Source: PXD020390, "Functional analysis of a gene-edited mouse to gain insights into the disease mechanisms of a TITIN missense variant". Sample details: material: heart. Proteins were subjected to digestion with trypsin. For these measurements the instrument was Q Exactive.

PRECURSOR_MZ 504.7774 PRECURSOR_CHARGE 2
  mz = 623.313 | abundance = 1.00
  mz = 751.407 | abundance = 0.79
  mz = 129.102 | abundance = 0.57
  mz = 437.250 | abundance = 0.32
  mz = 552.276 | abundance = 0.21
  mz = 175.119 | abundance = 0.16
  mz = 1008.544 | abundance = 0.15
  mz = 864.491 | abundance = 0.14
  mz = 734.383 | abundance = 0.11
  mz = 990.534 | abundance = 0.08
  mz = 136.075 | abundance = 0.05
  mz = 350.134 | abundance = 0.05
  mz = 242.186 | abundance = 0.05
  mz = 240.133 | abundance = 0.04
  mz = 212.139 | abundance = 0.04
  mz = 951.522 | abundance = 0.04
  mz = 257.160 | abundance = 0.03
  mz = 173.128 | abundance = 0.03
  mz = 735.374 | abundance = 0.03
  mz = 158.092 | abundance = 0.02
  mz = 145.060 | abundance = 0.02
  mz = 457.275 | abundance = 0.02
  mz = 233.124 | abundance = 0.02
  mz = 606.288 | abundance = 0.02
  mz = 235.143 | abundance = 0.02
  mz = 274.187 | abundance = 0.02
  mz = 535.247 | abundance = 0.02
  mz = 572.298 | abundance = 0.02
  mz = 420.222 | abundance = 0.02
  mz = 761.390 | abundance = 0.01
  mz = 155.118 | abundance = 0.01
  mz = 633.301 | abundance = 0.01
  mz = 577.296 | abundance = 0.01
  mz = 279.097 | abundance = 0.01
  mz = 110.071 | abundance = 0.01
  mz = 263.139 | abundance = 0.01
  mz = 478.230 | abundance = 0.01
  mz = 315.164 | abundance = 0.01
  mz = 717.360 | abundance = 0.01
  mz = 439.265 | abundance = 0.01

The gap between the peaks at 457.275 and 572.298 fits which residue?
The interval measures 115.023 and matches aspartate (D), residue mass 115.027.

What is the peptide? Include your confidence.
GSLKADYVR (0.99)

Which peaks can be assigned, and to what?
imm. Y = 136.075; b2 = 145.060; y1-NH3 = 158.092; y1 = 175.119; int YV-CO = 235.143; b3-H2O = 240.133; int LK = 242.186; y2-NH3 = 257.160; int YV = 263.139; y2 = 274.187; int DY = 279.097; int KAD = 315.164; int ADY = 350.134; y3-NH3 = 420.222; y3 = 437.250; b5-H2O = 439.265; b5 = 457.275; int KADY = 478.230; y4-NH3 = 535.247; y4 = 552.276; b6 = 572.298; y5-NH3 = 606.288; y5 = 623.313; b7-H2O = 717.360; y6-NH3 = 734.383; y6 = 751.407; y7 = 864.491; y8 = 951.522; prec = 1008.544

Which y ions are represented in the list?
y1, y2, y3, y4, y5, y6, y7 and y8.